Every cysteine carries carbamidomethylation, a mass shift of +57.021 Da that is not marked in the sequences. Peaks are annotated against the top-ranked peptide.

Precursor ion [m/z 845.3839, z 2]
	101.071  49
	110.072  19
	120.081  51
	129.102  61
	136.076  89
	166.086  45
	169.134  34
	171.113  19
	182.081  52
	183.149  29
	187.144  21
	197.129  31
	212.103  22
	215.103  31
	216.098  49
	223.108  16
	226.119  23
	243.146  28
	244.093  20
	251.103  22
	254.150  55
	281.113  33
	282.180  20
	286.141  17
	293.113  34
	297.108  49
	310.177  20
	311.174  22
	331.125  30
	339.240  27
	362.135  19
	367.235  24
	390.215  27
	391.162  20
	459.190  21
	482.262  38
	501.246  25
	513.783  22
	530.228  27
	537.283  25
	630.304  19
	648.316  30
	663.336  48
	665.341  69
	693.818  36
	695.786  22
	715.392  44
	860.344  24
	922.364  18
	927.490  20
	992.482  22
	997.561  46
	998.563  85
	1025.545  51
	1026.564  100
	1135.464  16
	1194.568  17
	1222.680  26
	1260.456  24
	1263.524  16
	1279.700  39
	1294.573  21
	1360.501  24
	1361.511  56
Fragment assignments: 101.07 [immonium Q] | 120.08 [immonium F] | 166.09 [y1] | 226.12 [b2-17] | 243.15 [b2] | 281.11 [y2] | 390.22 [b3] | 391.16 [y3-18] | 537.28 [b4] | 648.32 [b5-17] | 665.34 [b5] | 992.48 [b8] | 1135.46 [y10-18] | 1194.57 [b10]
Best hit: NKFFQPTEMASQDF
Posterior probability: 95%
Next best: none
Mods: none | Monoisotopic mass: 1688.7505 Da | Precursor mass error: +1.6 ppm | Explained intensity: 21% | Cleavages seen: 8 of 13 | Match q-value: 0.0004 | Protein match: AP-2 complex subunit alpha-2 (AP2A2, O94973) | Protein positions: 824-837 | Organism: Homo sapiens | Precursor neutral mass: 1688.753 Da | Order not fixed by the main ion series: N1-K2, P6-E8, M9-A10, S11-Q12

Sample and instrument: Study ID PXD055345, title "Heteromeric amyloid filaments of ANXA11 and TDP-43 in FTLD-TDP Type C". Sample from Homo sapiens. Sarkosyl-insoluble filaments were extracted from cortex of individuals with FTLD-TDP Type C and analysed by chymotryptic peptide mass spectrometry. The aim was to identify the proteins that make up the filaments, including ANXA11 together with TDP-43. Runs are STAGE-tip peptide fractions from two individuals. Recorded for this sample: material: prefrontal cortex, sarkosyl-insoluble filament extract; clinical group: FTLD-TDP type C; extract: sarkosyl-insoluble, chymotrypsin digest; fraction: 3. Proteolysis: chymotrypsin. Instrument and fragmentation method: Q Exactive Plus, HCD.